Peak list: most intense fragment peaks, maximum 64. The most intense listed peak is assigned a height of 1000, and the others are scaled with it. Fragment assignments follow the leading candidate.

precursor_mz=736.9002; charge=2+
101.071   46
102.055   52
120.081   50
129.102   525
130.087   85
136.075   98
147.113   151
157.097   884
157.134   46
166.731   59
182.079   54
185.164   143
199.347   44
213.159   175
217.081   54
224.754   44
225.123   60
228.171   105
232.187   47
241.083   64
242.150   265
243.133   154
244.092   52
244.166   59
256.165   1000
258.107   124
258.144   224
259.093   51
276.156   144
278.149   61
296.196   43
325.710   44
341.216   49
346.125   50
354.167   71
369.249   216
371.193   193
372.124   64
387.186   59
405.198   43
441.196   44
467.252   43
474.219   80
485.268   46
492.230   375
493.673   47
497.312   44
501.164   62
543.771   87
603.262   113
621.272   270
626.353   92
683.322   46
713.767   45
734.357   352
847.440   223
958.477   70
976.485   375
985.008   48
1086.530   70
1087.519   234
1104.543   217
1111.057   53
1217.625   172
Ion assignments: 147.113 (y1) | 276.156 (y2) | 405.198 (y3) | 492.230 (y4) | 621.272 (y5) | 734.357 (y6) | 847.440 (y7) | 976.485 (y8) | 1104.543 (y9) | 1217.625 (y10) | 157.097 (b1) | 256.165 (b2) | 369.249 (b3) | 497.312 (b4) | 626.353 (b5) | 130.087 (y1-17) | 258.144 (y2-18) | 387.186 (y3-18) | 474.219 (y4-18) | 603.262 (y5-18) | 958.477 (y8-18) | 1086.530 (y9-18) | 1087.519 (y9-17) | 543.771 (y9-18^2+) | 129.102 (a1) | 228.171 (a2) | 185.164 (internal-VL-28) | 213.159 (internal-VL) | 217.081 (internal-ES) | 225.123 (internal-EI-18) | 241.083 (internal-EE-18) | 242.150 (internal-LQ) | 243.133 (internal-EI) | 258.107 (internal-QE) | 259.093 (internal-EE) | 341.216 (internal-VLQ) | 346.125 (internal-ESE) | 371.193 (internal-LQE) | 101.071 (imm(Q)) | 102.055 (imm(E))
Putative peptide: (+43.01)-LVLQEILESEEK
Confidence: almost certain
PTMs: carbamylation on the N-terminus; Calculated mass: 1471.7770 Da; Share of listed intensity explained: 86%; Cleavages seen: 11 of 11; Measured neutral mass: 1471.786 Da; Order not shown by the fragments: none

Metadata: Sample origin: Homo sapiens. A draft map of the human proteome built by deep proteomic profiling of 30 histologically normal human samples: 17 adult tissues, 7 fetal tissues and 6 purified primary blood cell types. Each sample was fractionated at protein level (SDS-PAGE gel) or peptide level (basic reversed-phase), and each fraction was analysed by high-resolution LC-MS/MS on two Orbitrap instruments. Conditions of this sample: clinical group: histologically normal; time: adult; material: lung; extract: basic reversed-phase peptide fractionation; method: basic reversed-phase fractionation, LTQ Orbitrap Velos; fraction: 12. Fragmentation: HCD.